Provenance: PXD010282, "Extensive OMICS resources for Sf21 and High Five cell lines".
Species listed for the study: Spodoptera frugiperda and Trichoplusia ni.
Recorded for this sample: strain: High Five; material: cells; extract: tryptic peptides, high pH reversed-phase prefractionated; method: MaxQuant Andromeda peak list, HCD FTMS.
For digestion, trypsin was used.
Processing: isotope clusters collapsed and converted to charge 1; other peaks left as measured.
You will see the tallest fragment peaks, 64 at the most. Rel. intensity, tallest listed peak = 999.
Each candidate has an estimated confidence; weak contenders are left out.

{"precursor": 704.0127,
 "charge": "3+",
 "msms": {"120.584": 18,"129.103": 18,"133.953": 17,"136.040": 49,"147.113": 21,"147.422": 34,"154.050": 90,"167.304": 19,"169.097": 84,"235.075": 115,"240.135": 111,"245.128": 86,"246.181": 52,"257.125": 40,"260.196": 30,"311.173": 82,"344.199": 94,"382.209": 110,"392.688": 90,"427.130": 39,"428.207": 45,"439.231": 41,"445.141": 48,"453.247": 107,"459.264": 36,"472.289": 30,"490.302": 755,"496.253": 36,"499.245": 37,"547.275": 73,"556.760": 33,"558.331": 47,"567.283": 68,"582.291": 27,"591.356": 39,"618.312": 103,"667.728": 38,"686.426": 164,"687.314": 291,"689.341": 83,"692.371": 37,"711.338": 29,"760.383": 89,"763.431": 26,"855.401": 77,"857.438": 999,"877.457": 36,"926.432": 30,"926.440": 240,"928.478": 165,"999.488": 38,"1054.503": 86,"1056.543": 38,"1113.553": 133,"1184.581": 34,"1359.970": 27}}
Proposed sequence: SM(+15.99)PVGGAAPAAAGGAAPAAAAAEEK (almost certain, 98%)
Precursor mass error: +0.1 ppm
Explained intensity: 58%
Cleavages seen: 13 of 24
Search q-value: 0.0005
Species: Trichoplusia ni
Neutral mass: 2109.016 Da
Specificity: one end was not made by the enzyme
Ion assignments:
147.113,y1
547.275,y5
618.312,y6
689.341,y7
760.383,y8
857.438,y9
928.478,y10
1056.543,y12
1113.553,y13
1184.581,y14
235.075,b2
687.314,b8
855.401,b10
926.440,b11
1054.503,b13
129.103,y1-H2O
169.097,internal AP
240.135,internal AAP
257.125,internal GGAA
311.173,internal PVGG
382.209,internal PVGGA
453.247,internal PVGGAA